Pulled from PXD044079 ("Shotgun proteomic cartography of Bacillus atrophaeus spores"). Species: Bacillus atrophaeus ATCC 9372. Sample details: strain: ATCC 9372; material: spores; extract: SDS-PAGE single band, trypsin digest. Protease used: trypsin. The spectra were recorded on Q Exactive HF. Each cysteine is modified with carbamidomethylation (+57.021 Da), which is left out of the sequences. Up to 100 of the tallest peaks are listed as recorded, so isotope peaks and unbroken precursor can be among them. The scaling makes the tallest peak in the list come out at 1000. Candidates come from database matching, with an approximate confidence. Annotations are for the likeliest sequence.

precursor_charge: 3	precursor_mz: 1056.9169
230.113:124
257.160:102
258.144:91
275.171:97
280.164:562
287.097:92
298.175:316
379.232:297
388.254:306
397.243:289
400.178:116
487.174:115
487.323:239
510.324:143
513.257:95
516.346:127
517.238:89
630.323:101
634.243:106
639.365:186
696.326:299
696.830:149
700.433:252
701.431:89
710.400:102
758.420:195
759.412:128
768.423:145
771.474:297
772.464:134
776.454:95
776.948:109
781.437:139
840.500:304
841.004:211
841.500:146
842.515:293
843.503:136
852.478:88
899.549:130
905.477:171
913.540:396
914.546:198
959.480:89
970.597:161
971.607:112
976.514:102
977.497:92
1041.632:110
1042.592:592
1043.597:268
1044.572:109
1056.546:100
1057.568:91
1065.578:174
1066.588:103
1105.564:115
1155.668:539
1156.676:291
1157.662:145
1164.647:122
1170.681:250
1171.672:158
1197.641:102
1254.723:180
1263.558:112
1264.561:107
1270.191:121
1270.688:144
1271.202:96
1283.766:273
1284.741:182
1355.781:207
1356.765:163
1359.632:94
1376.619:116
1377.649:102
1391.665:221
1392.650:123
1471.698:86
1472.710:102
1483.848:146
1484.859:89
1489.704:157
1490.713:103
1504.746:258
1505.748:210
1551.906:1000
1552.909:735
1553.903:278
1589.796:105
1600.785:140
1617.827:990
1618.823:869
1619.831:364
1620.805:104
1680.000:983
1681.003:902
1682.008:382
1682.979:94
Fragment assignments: [(275.171, "y2 +QK"), (388.254, "y3 +L"), (487.323, "y4 +V"), (700.433, "y6 +NV"), (771.474, "y7 +A"), (842.515, "y8 +A"), (913.540, "y9 +A"), (1042.592, "y10 +E"), (1155.668, "y11 +I"), (1254.723, "y12 +V"), (1355.781, "y13 +T"), (1551.906, "y15 +PV"), (776.454, "y15++"), (758.420, "b7"), (905.477, "b8 +F"), (976.514, "b9 +A"), (1105.564, "b10 +E"), (1391.665, "b13 +NGD"), (696.326, "b13++"), (1504.746, "b14 +L"), (1617.827, "b15 +I"), (257.160, "y2-H2O"), (258.144, "y2-NH3"), (1197.641, "y23-NH3++"), (959.480, "b9-NH3"), (1600.785, "b15-NH3"), (230.113, "int(TQ)"), (280.164, "int(PVT-H2O)"), (287.097, "int(NGD)"), (298.175, "int(PVT)"), (397.243, "int(PVTV)"), (510.324, "int(PVTVI)"), (639.365, "int(PVTVIE)"), (696.830, "b13++ isotope"), (701.431, "y6 isotope"), (914.546, "y9 isotope"), (1043.597, "y10 isotope"), (1156.676, "y11 isotope"), (1505.748, "b14 isotope"), (1552.909, "y15 isotope"), (1553.903, "y15 2nd isotope"), (1618.823, "b15 isotope"), (1619.831, "b15 2nd isotope")]
Assignment: KIGMTQVFAENGDLIPVTVIEAAANVVLQK
Confidence: 0.99
Competing matches: none
PTMs: none; Formula: C142H238N36O43S; Calculated mass: 3167.7264 Da; Precursor mass error: +0.8 ppm; Share of listed intensity explained: 57%; Source protein: Large ribosomal subunit protein uL3 (rplC, A0ABN3ZFE3); Residues: 9-38; Protein's organism: Bacillus atrophaeus; Measured neutral mass: 3167.729 Da; Order taken from the database: K1-V7, N11-D13, P16-V17, N25-V26, Q29-K30